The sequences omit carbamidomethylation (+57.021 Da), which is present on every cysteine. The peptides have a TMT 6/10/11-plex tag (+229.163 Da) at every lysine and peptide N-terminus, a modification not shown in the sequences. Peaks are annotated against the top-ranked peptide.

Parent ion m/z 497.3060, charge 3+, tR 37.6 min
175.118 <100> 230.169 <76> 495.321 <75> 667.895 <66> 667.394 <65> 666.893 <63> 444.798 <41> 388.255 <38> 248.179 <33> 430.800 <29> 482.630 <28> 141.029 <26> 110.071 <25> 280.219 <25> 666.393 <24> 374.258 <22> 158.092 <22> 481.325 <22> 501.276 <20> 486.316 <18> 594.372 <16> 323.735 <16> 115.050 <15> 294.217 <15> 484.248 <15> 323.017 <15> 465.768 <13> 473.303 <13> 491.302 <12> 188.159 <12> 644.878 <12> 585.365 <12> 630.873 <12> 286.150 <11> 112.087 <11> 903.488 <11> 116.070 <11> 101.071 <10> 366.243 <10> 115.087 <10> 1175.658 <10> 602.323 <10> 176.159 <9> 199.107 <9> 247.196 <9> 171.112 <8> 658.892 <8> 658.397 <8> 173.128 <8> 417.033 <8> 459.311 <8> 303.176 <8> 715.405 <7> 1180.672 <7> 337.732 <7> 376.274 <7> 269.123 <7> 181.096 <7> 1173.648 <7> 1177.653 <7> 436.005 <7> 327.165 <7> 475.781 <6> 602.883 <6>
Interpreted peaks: 101.071 immonium Q, 112.087 immonium R-17, 158.092 y1-17, 175.118 y1, 230.169 cleaved tag, 286.150 y2-17, 294.217 b1^2, 303.176 y2, 327.165 internal PTQ, 337.732 b2^2, 388.255 b3^2, 444.798 b4^2, 484.248 y4-17, 486.316 b5-18^2, 491.302 parent-18^3, 495.321 b5^2, 501.276 y4, 585.365 b7-18^2, 594.372 b7^2, 602.323 y5, 658.397 b8^2, 715.405 y6, 903.488 y8
Suggested sequence: KSTLTPTQR
Posterior probability: 0.99
Alternatives: none found
Precursor error: -4.6 ppm | Intensity explained: 44% | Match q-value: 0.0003 | Taxon: Mus musculus | Measured neutral mass: 1488.896 Da

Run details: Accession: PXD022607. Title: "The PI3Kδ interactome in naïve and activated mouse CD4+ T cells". Organism of origin: Mus musculus. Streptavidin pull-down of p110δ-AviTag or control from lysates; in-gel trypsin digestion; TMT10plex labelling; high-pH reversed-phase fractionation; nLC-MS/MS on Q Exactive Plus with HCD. Sample conditions: material: CD4+ T cell blasts; extract: streptavidin affinity purification; mixed: p110δ-AviTag vs control pull-down, unstimulated vs TCR-stimulated. Protease: trypsin. These are HCD spectra acquired on Q Exactive Plus.